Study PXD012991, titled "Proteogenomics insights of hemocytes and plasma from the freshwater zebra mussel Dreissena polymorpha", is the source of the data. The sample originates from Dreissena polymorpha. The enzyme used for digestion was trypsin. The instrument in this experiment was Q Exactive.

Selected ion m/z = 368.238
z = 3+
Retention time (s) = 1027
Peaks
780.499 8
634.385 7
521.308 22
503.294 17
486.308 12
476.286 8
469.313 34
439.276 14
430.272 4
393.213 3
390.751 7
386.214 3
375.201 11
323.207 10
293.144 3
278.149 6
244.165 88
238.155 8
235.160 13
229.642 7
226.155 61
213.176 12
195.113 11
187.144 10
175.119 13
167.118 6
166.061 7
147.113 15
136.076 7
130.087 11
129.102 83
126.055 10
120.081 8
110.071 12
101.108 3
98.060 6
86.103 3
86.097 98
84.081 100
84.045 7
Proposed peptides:
1. KPPPTLPKPK: 95%
Elemental formula: C53H91N13O12 | Share of listed intensity explained: 80% | Bonds covered: 6 of 9 | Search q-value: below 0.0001 | Protein: PDZ domain-containing protein (DPMN_000732, A0A9D4MK47) | Observed mass: 1101.692 Da | Order not shown by the fragments: K1-P2, P4-T5, P7-K8
What each peak is: 147.113 y1 +K, 244.165 y2 +P, 469.313 y4 +PK, 235.160 y4++, 780.499 y7 +PTL, 390.751 y7++, 439.276 y8++ +P, 226.155 b2 +KP, 323.207 b3 +P, 521.308 b5 +PT, 634.385 b6 +L, 430.272 b8++ +PK, 129.102 y1-H2O, 130.087 y1-NH3, 503.294 b5-H2O, 101.108 a1, 167.118 internal PP-CO, 195.113 internal PP, 393.213 internal PPPT, 84.081 immonium K-NH3, 86.097 immonium L/I